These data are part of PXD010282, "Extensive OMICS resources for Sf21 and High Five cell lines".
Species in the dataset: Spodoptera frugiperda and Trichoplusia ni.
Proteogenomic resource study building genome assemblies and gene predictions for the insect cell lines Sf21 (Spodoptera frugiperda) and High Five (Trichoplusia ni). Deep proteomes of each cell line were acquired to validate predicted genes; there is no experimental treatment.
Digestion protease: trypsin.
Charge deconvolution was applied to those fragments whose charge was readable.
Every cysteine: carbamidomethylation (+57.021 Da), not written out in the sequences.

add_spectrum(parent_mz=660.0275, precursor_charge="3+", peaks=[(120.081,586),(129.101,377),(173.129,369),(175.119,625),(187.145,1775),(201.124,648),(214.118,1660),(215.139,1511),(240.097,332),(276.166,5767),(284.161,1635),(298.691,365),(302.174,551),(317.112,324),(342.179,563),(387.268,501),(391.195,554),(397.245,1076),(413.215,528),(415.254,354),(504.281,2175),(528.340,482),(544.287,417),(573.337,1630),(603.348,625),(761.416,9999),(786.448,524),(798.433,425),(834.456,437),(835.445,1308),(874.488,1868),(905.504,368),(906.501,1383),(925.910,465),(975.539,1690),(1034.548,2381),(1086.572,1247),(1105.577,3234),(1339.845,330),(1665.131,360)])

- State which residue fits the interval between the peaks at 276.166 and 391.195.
  Peak-to-peak difference 115.029; matches aspartate (D), residue mass 115.027.

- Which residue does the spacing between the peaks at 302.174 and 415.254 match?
  The residue mass of leucine or isoleucine (L/I) is 113.084, which matches the gap of 113.080.

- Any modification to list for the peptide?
  No modifications to list.

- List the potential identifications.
  LTSIITGSTETITGVIDTR, almost certain

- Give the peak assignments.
  173.129 → internal-SI-CO
175.119 → y(1)
187.145 → a(2)
201.124 → internal-SI
215.139 → b(2)
276.166 → y(2)
284.161 → b(3)-H2O
302.174 → b(3)
391.195 → y(3)
397.245 → b(4)-H2O
415.254 → b(4)
504.281 → y(4)
528.340 → b(5)
544.287 → y(10)-NH3 2+
603.348 → y(5)
761.416 → y(7)
874.488 → b(9)
975.539 → y(9)
1086.572 → b(11)-H2O

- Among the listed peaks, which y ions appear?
  y1, y2, y3, y4, y5, y7 and y9.

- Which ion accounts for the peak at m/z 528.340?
  At m/z 528.340 the ion is b(5), which denotes the first 5 residues (LTSII), charge 1+.

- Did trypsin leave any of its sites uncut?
  None present.

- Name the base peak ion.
  m/z 761.416 represents y(7), namely the last 7 residues (TGVIDTR), charge 1+.